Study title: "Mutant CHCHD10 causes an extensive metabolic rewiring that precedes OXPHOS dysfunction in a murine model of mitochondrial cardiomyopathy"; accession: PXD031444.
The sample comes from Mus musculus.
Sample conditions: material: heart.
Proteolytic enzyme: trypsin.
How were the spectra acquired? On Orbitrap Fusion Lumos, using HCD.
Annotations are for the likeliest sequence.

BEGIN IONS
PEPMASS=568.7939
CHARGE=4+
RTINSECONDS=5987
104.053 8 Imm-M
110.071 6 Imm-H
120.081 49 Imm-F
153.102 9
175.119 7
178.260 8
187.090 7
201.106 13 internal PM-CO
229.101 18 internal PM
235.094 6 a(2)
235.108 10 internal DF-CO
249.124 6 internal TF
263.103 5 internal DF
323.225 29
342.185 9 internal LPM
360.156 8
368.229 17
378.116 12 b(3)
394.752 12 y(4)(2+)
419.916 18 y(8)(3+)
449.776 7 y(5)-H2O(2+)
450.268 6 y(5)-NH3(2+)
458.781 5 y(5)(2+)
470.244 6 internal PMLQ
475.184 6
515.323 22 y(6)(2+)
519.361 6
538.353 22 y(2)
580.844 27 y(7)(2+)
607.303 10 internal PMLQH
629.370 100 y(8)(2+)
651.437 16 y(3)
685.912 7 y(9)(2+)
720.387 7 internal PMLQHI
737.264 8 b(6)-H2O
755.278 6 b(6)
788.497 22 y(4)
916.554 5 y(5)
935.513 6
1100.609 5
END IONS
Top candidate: MMDFETFLPMLQHISK(tmtpro) [99%]
Modified residues: a TMTpro tag on K16 | Formula: C97[13C]7H163N21[15N]2O27S3 | Theoretical neutral mass: 2271.1426 Da | Error: +1.7 ppm | Species: Mus musculus | Neutral mass: 2271.146 Da